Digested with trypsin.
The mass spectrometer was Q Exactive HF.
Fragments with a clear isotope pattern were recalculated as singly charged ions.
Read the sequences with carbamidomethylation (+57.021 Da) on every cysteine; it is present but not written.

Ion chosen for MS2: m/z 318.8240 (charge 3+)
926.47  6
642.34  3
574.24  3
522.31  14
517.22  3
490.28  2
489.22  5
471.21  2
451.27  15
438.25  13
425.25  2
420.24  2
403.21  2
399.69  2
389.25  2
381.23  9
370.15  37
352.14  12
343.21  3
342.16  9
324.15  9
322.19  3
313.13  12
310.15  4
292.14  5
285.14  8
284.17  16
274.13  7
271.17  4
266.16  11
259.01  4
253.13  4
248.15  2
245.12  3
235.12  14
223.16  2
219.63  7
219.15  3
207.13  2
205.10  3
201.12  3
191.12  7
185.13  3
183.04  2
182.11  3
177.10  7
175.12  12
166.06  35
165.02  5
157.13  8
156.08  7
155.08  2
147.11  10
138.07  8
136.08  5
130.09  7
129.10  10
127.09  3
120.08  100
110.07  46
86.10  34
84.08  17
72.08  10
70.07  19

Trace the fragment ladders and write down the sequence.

Precursor m/z = 318.8240, charge = 3+, neutral mass = 953.450 Da.

y ladder, starting at 19.018 for water plus a proton, read from the C-terminus:
y1 147.11: +128.09 = K
y2 284.17: +137.06 = H
y3 381.23: +97.06 = P
y4 438.25: +57.02 = G
y6 642.34: +204.09 = a gap that may be F + G (this step gives no order)
Gap between the last y ion and the whole peptide (MH+): 312.12 = a gap (residues unknown)

Stepping through the b ions from the N-terminus, beginning from a proton (1.007):
b1 166.06: +165.05 = H with the terminal +27.99
b2 313.13: +147.07 = F
b3 370.15: +57.02 = G
b4 517.22: +147.07 = F
b5 574.24: +57.02 = G
Spacing between the final b ion and MH+ minus water: 362.21 = a gap (residues unknown)

The spectrum is assigned to (fo)-HFGFGPHK, calculated mass 953.451 Da.

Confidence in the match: probable, 90%
Assigned peaks: 147.11 y(1), 284.17 y(2), 381.23 y(3), 191.12 y(3)++, 438.25 y(4), 219.63 y(4)++, 642.34 y(6), 166.06 b(1), 313.13 b(2), 370.15 b(3), 517.22 b(4), 574.24 b(5), 129.10 y(1)-H2O, 130.09 y(1)-NH3, 266.16 y(2)-H2O, 420.24 y(4)-H2O, 352.14 b(3)-H2O, 138.07 a(1), 285.14 a(2), 342.16 a(3), 489.22 a(4), 127.09 GP-CO internal, 155.08 GP internal, 177.10 FG-CO internal, 205.10 FG internal, 207.13 PH-CO internal, 235.12 PH internal, 292.14 GPH internal, 70.07 imm. P, 84.08 imm. K-NH3, 110.07 imm. H, 120.08 imm. F